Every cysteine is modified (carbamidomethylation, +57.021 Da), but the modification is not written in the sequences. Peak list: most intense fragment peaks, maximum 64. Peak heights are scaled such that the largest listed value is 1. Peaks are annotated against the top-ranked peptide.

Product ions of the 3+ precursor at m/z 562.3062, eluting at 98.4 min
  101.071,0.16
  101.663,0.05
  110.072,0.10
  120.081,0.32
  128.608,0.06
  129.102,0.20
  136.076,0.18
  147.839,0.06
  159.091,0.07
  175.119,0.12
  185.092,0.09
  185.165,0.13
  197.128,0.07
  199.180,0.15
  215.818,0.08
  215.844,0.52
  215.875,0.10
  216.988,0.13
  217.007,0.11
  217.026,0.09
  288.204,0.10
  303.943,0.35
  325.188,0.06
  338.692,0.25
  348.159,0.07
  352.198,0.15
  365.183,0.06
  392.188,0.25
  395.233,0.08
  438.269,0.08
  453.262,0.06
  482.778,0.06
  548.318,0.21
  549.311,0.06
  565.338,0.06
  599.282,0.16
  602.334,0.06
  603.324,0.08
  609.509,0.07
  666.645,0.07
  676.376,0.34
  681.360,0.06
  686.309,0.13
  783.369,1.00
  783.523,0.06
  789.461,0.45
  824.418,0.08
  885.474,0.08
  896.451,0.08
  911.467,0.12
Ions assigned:
- 365.18: y2 +W[Dioxidation]K
- 599.28: y4 +SF
- 686.31: y5 +S
- 783.37: y6 +P
- 392.19: y6 2+
- 896.45: y7 +L
- 352.20: b3 +THL
- 548.32: b5 +PV
- 676.38: b6 +Q
- 338.69: b6 2+
- 789.46: b7 +L
- 395.23: b7 2+
- 129.10: y1-H2O
- 348.16: y2-NH3
- 185.09: int(PS)
- 197.13: int(PV)
- 325.19: int(PVQ)
- 438.27: int(LPVQ)
- 101.07: imm(Q)
- 110.07: imm(H)
- 120.08: imm(F)
- 159.09: imm(W)
Sequence: THLPVQLLPSSFW[Dioxidation]K, 90%
Molecular formula: C80H121N19O21 | Theoretical neutral mass: 1683.8984 Da | Share of listed intensity explained: 58% | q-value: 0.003 | Protein's organism: Mus musculus | Residues whose order the peaks leave open: T1-L3, P4-V5, S11-F12, W13-K14

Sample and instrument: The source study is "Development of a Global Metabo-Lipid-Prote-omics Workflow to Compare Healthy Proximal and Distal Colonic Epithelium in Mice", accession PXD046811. Biological source: Mus musculus. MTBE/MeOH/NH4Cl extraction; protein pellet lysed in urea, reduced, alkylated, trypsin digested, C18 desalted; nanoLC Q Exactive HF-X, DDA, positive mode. Recorded for this sample: genotype: wild type; health: healthy. The digesting enzyme was trypsin. Recorded with HCD fragmentation (instrument: Q Exactive HF-X).